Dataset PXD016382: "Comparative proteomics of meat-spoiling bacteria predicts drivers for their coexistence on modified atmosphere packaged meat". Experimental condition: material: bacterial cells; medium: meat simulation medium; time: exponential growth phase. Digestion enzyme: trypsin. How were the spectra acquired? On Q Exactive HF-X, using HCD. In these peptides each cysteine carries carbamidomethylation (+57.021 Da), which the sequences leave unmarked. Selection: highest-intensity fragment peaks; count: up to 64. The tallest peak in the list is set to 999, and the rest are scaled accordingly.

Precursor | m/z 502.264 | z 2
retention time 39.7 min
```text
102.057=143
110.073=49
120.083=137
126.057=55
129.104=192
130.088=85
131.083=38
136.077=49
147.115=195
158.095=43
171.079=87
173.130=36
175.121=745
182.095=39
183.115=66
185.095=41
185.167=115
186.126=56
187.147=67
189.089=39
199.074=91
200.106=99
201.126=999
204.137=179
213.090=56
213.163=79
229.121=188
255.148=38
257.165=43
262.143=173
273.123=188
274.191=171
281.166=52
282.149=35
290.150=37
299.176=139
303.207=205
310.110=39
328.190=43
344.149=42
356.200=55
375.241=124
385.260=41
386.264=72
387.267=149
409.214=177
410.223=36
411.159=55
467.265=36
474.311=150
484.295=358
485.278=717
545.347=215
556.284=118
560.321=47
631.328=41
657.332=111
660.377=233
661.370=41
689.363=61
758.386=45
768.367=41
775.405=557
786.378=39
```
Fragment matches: 175.12 y1, 274.19 y2, 375.24 y3, 474.31 y4, 545.35 y5, 660.38 y6, 775.41 y7, 229.12 b2, 344.15 b3, 158.10 y1-NH3, 257.17 y2-NH3, 201.13 a2
Putative IDs:
1. DLDDAVTVR	confident, 99%
Chemical formula: C41H70N12O17; Calculated mass: 1002.4982 Da; Intensity explained: 40%; Backbone bonds with an ion: 7 of 8; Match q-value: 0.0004
Looks chimeric with: ESETFFDK (2+, m/z 501.73): 147.12 y1, 262.14 y2, 409.21 y3, 556.28 y4, 657.33 y5, 786.38 y6